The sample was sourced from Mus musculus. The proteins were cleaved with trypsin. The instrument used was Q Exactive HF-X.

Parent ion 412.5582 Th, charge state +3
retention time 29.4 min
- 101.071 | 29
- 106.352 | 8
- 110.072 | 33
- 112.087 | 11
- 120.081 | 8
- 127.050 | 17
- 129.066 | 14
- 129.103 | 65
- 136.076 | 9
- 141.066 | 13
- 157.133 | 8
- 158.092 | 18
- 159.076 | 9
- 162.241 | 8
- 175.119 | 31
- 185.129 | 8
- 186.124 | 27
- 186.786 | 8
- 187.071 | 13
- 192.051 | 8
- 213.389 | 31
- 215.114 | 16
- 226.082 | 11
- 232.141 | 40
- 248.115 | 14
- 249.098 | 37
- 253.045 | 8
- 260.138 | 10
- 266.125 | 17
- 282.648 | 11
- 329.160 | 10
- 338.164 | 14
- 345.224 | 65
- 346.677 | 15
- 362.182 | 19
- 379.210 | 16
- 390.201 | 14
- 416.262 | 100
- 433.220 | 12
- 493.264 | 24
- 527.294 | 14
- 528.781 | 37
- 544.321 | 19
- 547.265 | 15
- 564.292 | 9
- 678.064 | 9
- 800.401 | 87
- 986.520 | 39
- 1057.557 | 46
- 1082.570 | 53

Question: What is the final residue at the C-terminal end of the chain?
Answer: Residue: arginine (R).

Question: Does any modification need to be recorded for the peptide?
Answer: No, there is none to report.

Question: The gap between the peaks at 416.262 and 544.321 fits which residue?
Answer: gap=128.059; residue=glutamine (Q); residue mass=128.059

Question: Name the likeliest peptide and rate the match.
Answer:
1) QHLANQQALGR (99%)

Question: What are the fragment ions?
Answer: 101.07 is a1; 110.07 is Imm-H; 112.09 is Imm-R-NH3; 157.13 is int. LA-CO; 158.09 is y1-NH3; 175.12 is y1; 185.13 is int. LA; 215.11 is y2-NH3; 232.14 is y2; 248.12 is b2-H2O; 249.10 is b2-NH3; 266.13 is b2; 282.65 is b5++; 338.16 is b6-NH3++; 345.22 is y3; 346.68 is b6++; 362.18 is b3-NH3; 379.21 is b3; 416.26 is y4; 433.22 is b4-NH3; 527.29 is y5-NH3; 544.32 is y5; 547.27 is b5-NH3; 564.29 is b5; 986.52 is b9-H2O

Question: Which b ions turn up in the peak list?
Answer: b2, b3, b5 and b6.

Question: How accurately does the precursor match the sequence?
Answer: Calculation gives m/z 412.5583, hence an error of -0.2 ppm.